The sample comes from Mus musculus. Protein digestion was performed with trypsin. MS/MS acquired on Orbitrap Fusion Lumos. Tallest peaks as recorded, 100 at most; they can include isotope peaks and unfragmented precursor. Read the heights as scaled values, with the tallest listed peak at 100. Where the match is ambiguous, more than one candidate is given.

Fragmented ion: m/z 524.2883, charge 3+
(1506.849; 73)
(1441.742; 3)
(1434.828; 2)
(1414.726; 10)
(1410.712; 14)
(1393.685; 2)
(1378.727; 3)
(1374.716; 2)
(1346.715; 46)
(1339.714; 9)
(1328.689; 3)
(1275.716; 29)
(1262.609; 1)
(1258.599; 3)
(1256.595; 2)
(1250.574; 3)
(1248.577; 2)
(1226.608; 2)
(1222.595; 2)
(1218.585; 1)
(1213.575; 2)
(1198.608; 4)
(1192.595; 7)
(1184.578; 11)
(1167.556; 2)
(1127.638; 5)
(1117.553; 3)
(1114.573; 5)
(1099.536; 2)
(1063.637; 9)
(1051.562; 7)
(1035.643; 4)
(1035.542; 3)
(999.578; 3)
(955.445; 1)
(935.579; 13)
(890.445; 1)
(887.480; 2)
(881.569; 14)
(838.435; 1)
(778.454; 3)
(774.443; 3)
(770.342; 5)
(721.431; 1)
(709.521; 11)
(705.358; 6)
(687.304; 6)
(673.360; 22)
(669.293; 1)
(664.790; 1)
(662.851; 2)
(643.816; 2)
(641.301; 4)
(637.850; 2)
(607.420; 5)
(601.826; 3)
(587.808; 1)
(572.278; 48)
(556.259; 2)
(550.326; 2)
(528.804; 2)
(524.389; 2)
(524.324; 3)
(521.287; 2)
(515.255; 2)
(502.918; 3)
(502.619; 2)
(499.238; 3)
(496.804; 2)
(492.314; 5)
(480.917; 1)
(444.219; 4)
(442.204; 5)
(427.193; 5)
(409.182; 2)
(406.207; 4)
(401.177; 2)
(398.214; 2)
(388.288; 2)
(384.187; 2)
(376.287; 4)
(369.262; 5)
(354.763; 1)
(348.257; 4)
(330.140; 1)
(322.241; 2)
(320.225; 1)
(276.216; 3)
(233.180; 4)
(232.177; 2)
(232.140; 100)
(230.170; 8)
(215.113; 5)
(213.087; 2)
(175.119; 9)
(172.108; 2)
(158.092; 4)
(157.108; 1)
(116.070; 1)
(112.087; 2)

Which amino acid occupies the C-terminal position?
Arginine, symbol R.

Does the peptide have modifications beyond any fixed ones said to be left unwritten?
Yes, the peptide has a TMTpro tag on the N-terminus, a TMTpro tag on K1 and oxidation on M2.

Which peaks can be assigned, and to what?
y2 = 232.140 | y6 = 572.278 | b7-CH4SO = 1275.716 | b3-CH4SO = 935.579 | a1 = 709.521 | b7 = 1339.714 | b5-CH4SO = 1063.637 | y1 = 175.119 | y7 = 687.304 | y8-CH4SO = 770.342 | y4-NH3 = 427.193 | b5 = 1127.638 | b1++ = 369.262 | y2-NH3 = 215.113 | y4 = 444.219 | y1-NH3 = 158.092 | b3 = 999.578 | b8-H2O = 1378.727 | y5 = 515.255 | imm R-NH3 = 112.087 | b4++ = 528.804 | y1-H2O = 157.108 | y3-NH3 = 330.140 | y7-H2O = 669.293

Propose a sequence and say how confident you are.
1. (tmtpro)-K(tmtpro)M(ox)DGAPDGR (prob. 0.99)

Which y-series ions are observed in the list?
y1, y2, y4, y5, y6 and y7.

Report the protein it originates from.
SWI/SNF-related matrix-associated actin-dependent regulator of chromatin subfamily A member 5 (Smarca5, Q91ZW3), residues 1035 to 1043.